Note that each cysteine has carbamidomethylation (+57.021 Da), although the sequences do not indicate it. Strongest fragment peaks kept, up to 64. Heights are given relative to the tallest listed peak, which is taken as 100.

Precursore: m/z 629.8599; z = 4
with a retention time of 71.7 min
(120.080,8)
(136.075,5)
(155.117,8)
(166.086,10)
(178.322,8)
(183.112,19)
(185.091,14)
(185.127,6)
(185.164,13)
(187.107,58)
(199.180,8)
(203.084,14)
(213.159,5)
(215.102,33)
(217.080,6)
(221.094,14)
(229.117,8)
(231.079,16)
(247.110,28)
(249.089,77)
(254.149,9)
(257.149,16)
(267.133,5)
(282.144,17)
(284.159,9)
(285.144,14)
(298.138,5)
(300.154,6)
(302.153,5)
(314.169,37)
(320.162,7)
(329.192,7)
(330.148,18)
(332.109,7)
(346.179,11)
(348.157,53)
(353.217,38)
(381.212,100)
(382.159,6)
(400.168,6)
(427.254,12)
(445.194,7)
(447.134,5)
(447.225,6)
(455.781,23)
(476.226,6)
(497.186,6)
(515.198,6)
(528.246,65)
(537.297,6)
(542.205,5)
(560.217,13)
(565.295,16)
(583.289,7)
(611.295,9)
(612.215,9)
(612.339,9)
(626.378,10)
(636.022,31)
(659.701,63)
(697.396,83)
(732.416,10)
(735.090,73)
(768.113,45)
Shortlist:
- DVVIIAATNRPDILDQALLRPGR, probability 90%
Formula: C110H190N34O33; Calculated mass: 2515.4235 Da; Share of listed intensity explained: 39%; Bond coverage: 10 of 22; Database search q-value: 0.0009; Measured neutral mass: 2515.410 Da; Order taken from the database: D1-V2, T8-R10, P11-D12, I13-D15, Q16-R20, P21-R23
Peak assignments: a2 (187.107); b2 (215.102); b3 (314.169); y3 (329.192); b4 (427.254); y8++ (455.781); y16+++ (612.339); y11++ (626.378); y17+++ (636.022); y18+++ (659.701); y19+++ (697.396); y13++ (732.416); y20+++ (735.090); y21+++ (768.113)

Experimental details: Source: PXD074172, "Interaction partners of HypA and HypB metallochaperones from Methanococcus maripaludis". The sample originates from Methanococcus maripaludis. Recorded for this sample: material: Strep-Tactin affinity-purified protein complexes. Proteolytic enzyme: trypsin. Data acquired on Orbitrap Fusion Lumos.